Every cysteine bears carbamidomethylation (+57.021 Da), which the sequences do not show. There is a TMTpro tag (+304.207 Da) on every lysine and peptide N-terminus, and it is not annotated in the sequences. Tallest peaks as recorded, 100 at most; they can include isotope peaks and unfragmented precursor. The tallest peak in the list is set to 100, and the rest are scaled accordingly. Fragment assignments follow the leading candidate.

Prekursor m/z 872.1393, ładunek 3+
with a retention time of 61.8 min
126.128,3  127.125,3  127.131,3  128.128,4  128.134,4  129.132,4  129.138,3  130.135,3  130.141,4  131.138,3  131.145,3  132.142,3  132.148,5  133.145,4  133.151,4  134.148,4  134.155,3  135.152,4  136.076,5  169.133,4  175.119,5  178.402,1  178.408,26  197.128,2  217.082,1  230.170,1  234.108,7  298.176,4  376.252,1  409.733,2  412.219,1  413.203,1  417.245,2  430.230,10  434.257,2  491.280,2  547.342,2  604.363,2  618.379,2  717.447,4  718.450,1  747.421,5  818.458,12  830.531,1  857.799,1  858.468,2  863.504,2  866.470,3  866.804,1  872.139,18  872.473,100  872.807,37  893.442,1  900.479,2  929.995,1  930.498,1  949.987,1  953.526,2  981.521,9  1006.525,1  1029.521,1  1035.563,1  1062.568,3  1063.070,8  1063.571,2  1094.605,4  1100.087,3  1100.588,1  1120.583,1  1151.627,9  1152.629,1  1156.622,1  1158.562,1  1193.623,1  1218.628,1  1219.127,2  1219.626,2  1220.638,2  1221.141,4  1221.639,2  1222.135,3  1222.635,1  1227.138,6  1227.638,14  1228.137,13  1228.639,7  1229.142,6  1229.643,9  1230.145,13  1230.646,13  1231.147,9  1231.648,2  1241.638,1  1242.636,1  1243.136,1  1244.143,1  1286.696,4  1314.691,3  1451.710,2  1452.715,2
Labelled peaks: {"175.119": "y1", "417.245": "y3", "900.479": "y8", "1029.521": "y9", "1158.562": "y10", "1062.568": "y19^2", "376.252": "b1", "491.280": "b2", "604.363": "b3", "717.447": "b4", "830.531": "b5", "929.995": "b15^2", "1451.710": "y13-17", "866.470": "p-17^3", "872.139": "p^3", "126.128": "tag reporter", "127.125": "tag reporter", "127.131": "tag reporter", "128.128": "tag reporter", "128.134": "tag reporter", "129.132": "tag reporter", "129.138": "tag reporter", "130.135": "tag reporter", "130.141": "tag reporter", "131.138": "tag reporter", "131.145": "tag reporter", "132.142": "tag reporter", "132.148": "tag reporter", "133.145": "tag reporter", "133.151": "tag reporter", "134.148": "tag reporter", "134.155": "tag reporter", "135.152": "tag reporter", "718.450": "b4 iso1", "866.804": "p-17^3 iso1", "930.498": "b15^2 iso1", "1063.070": "y19^2 iso1", "1063.571": "y19^2 iso2", "1452.715": "y13-17 iso1"}
Suggested sequence: ADLLLSTQPGREEGSPLELER
Certainty: 99%
Other contenders: -
PTMs: only the fixed ones
Formula: C106[13C]7H189N29[15N]2O39
Monoisotopic mass: 2613.3934 Da
Precursor error: +1.0 ppm
Matched intensity: 25%
Backbone bonds with an ion: 11 of 20
Neutral mass: 2613.396 Da
Order taken from the database: S6-R11, G14-S15, P16-E18, L19-E20

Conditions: Species sampled: Homo sapiens. Protease used: trypsin. Instrument: Orbitrap Fusion Lumos; fragmentation: HCD.